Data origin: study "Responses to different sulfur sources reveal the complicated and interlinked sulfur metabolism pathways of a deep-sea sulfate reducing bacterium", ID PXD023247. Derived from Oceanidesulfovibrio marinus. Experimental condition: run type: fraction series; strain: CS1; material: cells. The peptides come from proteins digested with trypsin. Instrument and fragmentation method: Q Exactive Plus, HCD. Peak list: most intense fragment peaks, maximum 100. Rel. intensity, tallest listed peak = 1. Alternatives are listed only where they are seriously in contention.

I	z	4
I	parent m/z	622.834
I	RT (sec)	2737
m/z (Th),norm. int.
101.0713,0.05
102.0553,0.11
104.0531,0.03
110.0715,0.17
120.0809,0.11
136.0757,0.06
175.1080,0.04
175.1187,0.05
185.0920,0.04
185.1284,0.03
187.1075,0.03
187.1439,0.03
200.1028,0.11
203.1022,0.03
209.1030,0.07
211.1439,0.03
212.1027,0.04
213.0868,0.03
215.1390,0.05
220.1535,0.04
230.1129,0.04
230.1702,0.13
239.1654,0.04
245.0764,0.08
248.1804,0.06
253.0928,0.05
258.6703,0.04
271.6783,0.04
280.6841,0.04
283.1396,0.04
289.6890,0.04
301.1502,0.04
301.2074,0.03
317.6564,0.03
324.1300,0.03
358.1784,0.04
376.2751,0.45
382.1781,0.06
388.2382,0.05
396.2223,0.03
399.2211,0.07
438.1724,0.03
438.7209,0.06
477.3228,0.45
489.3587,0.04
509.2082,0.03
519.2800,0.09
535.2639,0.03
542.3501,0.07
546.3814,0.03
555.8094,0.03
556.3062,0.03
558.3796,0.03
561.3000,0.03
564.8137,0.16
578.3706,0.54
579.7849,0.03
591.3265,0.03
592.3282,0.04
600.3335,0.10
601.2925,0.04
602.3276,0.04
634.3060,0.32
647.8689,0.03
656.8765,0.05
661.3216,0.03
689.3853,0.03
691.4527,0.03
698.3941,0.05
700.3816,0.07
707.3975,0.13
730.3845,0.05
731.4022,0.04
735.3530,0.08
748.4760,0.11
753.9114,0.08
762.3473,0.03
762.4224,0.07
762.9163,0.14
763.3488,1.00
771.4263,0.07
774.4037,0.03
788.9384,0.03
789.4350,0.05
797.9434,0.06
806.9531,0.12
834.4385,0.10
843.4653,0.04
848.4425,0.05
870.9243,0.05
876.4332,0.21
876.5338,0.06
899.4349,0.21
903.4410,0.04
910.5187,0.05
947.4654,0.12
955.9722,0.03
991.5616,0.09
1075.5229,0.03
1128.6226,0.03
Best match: (tmt)-ASMDEIAQTIAHDQGLTTK(tmt)
Posterior probability: 0.99
Mods: a TMT 6/10/11-plex tag on the N-terminus and a TMT 6/10/11-plex tag on K19 | Molecular formula: C100[13C]8H180N26[15N]2O36S | Explained intensity: 78% | Cleavages seen: 18 of 18 | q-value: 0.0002 | Measured neutral mass: 2487.307 Da | Order not fixed by the main ion series: none
Interpreted peaks: 101.0713 Q immonium; 102.0553 E immonium; 104.0531 M immonium; 110.0715 H immonium; 175.1080 int(TT-CO); 185.0920 int(TT-H2O); 185.1284 int(IA); 187.1439 int(TI-CO); 200.1028 int(AQ); 203.1022 int(TT); 209.1030 int(AH); 212.1027 int(QT-H2O); 215.1390 int(TI); 230.1129 int(QT); 230.1702 intact tag; 239.1654 y2++; 245.0764 int(DE); 253.0928 int(HD); 280.6841 y3-H2O++; 283.1396 int(AQT-H2O); 289.6890 y3++; 301.1502 int(AQT); 301.2074 b1; 324.1300 int(AHD); 376.2751 y1; 388.2382 b2; 438.1724 int(HDQG); 477.3228 y2; 519.2800 b3; 555.8094 y8-H2O++; 556.3062 y8-NH3++; 564.8137 y8++; 578.3706 y3; 591.3265 y9-H2O++; 600.3335 y9++; 634.3060 b4; 647.8689 y10-H2O++; 656.8765 y10++; 691.4527 y4; 698.3941 y11-H2O++; 707.3975 y11++; 735.3530 a5; 748.4760 y5; 762.4224 y12-H2O++; 762.9163 y12-NH3++; 763.3488 b5; 771.4263 y12++; 797.9434 y13-H2O++; 806.9531 y13++; 848.4425 a6; 870.9243 b14++; 876.4332 b6; 876.5338 y6; 899.4349 b15++; 947.4654 b7; 955.9722 b16++; 991.5616 y7; 1075.5229 b8; 1128.6226 y8
Likely co-fragmented peptide: (tmt)-QLGGDPLLIQEVAQR (3+, m/z 622.69): 175.1187 y1; 602.3276 y5; 700.3816 b5; 730.3845 y6; 843.4653 y7; 910.5187 b7